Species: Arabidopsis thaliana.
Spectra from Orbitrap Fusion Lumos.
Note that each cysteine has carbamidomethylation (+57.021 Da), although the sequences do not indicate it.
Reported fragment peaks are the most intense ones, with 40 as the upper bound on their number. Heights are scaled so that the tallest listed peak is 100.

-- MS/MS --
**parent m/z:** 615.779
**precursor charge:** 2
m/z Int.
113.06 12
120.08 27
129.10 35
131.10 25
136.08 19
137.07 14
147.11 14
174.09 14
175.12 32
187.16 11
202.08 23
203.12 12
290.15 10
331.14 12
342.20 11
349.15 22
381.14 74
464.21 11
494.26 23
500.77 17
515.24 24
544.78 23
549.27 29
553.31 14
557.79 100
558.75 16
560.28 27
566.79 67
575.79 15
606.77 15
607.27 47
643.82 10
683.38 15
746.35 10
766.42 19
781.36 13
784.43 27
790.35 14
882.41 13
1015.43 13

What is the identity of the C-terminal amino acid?
Arginine (R).

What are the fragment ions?
175.12 y1
290.15 y2
781.36 y6
882.41 y7
515.24 y8^2+
202.08 b2
349.15 b3
683.38 y6-H3PO4
342.20 y6-H3PO4^2+
784.43 y7-H3PO4
331.14 b3-H2O
174.09 a2
566.79 prec-H3PO4^2+
606.77 prec-H2O^2+
607.27 prec-NH3^2+
120.08 immonium F

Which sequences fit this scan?
NSFTS(ph)PVKDR
Confidence: 0.99